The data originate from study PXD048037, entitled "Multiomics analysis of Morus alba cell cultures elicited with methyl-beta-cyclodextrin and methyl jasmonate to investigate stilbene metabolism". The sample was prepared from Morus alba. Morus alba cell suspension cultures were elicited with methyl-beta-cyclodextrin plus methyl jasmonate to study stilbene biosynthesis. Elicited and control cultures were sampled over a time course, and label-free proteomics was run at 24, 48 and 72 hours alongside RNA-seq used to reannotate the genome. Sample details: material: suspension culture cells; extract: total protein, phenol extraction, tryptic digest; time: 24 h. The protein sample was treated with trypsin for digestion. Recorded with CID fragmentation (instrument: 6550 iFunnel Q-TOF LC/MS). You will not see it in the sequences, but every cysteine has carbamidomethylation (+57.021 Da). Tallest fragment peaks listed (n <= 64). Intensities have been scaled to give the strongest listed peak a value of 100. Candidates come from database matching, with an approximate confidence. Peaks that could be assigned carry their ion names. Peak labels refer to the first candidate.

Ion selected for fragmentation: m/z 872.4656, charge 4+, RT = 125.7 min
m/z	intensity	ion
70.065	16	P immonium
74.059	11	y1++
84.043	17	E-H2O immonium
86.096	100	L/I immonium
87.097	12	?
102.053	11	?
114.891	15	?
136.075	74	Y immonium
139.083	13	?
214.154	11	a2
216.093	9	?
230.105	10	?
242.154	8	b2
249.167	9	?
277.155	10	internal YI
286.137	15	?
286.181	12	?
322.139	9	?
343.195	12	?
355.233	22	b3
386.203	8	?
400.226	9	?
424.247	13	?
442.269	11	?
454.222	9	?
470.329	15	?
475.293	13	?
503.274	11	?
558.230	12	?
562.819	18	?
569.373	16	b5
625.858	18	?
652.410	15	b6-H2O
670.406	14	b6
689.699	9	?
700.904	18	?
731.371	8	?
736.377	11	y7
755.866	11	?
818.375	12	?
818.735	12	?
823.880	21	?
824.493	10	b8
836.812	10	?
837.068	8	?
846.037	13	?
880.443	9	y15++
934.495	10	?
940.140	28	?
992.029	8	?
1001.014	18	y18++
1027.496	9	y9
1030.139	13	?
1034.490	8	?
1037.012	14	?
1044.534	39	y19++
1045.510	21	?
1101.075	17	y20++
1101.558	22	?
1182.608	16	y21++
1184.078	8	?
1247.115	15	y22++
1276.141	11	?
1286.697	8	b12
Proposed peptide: QLLLTTPGLGEYISGAILFEETLYQSTTDGKK
Est. probability: 90%
Elemental formula: C158H252N36O52; Monoisotopic mass: 3485.8181 Da; Share of listed intensity explained: 47%; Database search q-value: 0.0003; Neutral mass: 3485.833 Da; Residues the ladder does not order: Q1-L2, L4-T5, P7-G8, L9-G10, G15-I17, L18-L23, Y24-Q25, S26-K31